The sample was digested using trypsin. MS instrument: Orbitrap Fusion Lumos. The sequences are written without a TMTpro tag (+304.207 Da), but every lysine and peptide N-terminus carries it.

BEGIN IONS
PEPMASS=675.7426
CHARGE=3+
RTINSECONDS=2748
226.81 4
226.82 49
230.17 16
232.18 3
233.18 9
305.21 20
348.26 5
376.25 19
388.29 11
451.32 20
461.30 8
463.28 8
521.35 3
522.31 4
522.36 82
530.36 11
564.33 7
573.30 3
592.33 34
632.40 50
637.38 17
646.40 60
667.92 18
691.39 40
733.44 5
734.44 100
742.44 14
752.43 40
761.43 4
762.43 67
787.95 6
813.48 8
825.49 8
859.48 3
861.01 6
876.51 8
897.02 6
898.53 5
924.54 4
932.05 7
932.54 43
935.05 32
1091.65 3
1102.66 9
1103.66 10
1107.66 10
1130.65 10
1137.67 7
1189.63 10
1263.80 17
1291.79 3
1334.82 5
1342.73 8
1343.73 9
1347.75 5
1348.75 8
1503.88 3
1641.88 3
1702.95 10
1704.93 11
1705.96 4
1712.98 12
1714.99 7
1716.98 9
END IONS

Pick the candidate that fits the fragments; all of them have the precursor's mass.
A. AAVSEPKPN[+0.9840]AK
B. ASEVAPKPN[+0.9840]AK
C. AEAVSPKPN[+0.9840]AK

Best fit: B
How many b and y ions match? 15 for A, 19 for B and 15 for C.

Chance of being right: 0.99
Fragment matches: 305.21 (intact tag), 348.26 (a1), 376.25 (b1), 451.32 (y1), 463.28 (b2), 522.36 (y2), 530.36 (int. PK), 564.33 (a3), 592.33 (b3), 632.40 (y6²⁺), 637.38 (y3), 646.40 (b7²⁺), 667.92 (y7²⁺), 691.39 (b4), 734.44 (y4), 742.44 (int. PKPN[+0.9840]), 752.43 (b9²⁺), 762.43 (b5), 787.95 (b10²⁺), 813.48 (int. PKPN[+0.9840]A), 825.49 (y10²⁺), 859.48 (b6), 1263.80 (y6), 1291.79 (b7), 1334.82 (y7)